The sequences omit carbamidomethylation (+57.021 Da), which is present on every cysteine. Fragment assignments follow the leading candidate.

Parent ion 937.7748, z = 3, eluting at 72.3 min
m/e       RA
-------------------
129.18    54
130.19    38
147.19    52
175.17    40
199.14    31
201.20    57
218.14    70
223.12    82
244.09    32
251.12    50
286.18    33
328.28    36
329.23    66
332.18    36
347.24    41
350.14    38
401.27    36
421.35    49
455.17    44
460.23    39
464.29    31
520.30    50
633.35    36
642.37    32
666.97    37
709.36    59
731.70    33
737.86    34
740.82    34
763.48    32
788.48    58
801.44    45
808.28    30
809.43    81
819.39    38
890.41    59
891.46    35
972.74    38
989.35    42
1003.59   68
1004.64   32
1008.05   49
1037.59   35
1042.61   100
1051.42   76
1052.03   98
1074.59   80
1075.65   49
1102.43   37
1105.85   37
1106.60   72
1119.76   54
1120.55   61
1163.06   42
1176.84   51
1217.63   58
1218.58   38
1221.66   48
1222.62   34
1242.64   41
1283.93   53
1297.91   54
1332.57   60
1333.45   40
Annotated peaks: none
Top candidate: no confident match

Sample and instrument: The sample originates from Homo sapiens. Sample conditions: run type: fraction series; strain: HCCLM3; material: cultured cells; health: hepatocellular carcinoma; medium: DMEM with 10% fetal bovine serum; extract: whole-cell lysate tryptic peptides, high-pH reversed-phase fractionated; fraction: 3. The proteins were cleaved with trypsin. Spectra from Q Exactive HF, fragmentation method HCD. Expect fragment mass errors of up to 0.5 m/z.